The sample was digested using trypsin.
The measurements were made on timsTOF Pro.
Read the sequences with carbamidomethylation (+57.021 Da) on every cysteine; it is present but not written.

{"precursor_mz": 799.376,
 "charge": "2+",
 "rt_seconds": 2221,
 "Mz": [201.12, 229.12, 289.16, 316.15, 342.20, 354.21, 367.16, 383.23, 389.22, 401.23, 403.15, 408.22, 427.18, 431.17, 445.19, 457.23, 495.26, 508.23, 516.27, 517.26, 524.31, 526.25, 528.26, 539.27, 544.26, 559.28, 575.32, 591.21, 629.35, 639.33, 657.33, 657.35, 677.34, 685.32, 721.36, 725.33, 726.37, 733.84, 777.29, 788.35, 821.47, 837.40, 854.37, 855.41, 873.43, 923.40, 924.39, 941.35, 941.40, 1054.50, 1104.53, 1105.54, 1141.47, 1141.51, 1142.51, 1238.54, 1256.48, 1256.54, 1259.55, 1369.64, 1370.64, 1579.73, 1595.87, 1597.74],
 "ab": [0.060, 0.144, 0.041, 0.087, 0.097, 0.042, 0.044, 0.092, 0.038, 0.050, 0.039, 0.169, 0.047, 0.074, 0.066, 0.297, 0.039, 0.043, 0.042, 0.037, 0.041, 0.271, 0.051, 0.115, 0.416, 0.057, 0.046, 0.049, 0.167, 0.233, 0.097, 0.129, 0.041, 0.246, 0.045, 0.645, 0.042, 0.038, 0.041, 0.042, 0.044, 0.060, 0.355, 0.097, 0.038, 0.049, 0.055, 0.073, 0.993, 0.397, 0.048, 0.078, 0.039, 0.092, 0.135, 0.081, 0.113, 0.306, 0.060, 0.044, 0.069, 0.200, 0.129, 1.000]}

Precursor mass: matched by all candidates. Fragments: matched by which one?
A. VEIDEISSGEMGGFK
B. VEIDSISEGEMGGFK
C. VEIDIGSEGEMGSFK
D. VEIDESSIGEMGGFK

B
Matched b and y ions: 11 for A, 16 for B, 7 for C and 11 for D.

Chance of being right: 99%
Labelled peaks: 1597.74 p, 941.40 y9, 725.33 y7, 544.26 b5, 1054.50 y10, 854.37 y8, 1256.54 y12, 457.23 b4, 526.25 b5-H2O, 685.32 y13²⁺, 639.33 b6-H2O, 408.22 y4, 629.35 a6, 229.12 b2, 657.35 b6, 539.27 y5, 855.41 b8-H2O, 342.20 b3, 1141.51 y11, 316.15 internal IDS, 1238.54 y12-H2O, 1370.64 y13 13C, 445.19 internal EIDS, 201.12 a2, 924.39 y9-H2O 13C, 923.40 y9-H2O, 1369.64 y13, 516.27 a5, 726.37 b7-H2O, 873.43 b8